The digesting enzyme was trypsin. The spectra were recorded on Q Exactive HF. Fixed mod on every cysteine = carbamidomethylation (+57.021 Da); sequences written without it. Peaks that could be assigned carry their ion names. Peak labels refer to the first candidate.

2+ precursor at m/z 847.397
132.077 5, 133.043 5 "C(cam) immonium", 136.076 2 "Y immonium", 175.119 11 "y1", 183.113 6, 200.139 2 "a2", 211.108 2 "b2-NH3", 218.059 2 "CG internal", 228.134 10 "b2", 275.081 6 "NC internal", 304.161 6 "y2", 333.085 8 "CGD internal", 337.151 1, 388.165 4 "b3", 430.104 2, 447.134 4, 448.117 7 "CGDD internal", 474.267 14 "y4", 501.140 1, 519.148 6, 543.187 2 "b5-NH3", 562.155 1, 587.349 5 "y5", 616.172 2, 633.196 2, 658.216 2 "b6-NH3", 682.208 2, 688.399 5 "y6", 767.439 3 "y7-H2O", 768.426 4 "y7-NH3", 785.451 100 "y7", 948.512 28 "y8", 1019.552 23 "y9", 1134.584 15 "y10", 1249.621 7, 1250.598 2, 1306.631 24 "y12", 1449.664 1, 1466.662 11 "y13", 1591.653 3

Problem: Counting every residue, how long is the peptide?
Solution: Residues: 15.

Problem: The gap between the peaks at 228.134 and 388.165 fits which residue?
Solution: Observed 160.031, residue mass 160.031, matched to cysteine (C) with carbamidomethylation.

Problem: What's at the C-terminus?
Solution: Arginine (R)

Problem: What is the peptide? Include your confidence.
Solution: INCGDDAYPTLGIER
P(correct): 0.99

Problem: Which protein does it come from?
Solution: Sushi domain-containing protein (DPMN_150157, A0A9D4FFV8), residues 396 to 410.